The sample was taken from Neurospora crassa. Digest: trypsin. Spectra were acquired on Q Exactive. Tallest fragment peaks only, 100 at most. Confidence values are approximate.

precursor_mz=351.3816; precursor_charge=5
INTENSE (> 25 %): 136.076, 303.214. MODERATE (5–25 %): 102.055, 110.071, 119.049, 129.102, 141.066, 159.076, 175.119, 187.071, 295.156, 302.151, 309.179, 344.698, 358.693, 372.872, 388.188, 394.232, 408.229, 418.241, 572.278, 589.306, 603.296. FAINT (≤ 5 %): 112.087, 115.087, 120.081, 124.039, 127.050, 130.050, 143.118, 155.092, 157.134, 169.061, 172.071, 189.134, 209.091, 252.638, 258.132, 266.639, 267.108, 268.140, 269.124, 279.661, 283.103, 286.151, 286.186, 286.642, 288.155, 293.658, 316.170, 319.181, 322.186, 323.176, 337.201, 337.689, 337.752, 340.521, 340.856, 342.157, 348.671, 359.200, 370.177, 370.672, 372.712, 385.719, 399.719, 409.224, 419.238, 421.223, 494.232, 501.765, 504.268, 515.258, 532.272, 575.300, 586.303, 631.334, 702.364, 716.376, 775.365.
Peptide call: HKEHIAVYGEGNDKR (very high, 98%)
Mods: none
Chemical formula: C75H117N25O24
Calculated mass: 1751.8703 Da
Share of listed intensity explained: 64%
Bonds covered: 9 of 14
From protein: Glutamine synthetase (gln-1, Q86ZF9)
Protein positions: 282-296
Organism: Neurospora crassa
Peak assignments: Imm-E 102.055; Imm-H 110.071; Imm-R-NH3 112.087; Imm-Y 136.076; int. GE-CO 159.076; int. GE-H2O 169.061; int. GN 172.071; y1 175.119; int. GE 187.071; y4-NH3(2+) 258.132; b4(2+) 266.639; int. EH 267.108; y5-H2O(2+) 286.151; y2-NH3 286.186; y5-NH3(2+) 286.642; y5(2+) 295.156; y2 303.214; int. HIA 322.186; b5(2+) 323.176; b6(2+) 358.693; y7(2+) 388.188; b7-NH3(2+) 399.719; b7(2+) 408.229; y3 418.241; y4-NH3 515.258; y5-NH3 572.278; y5 589.306; b6 716.376; y7 775.365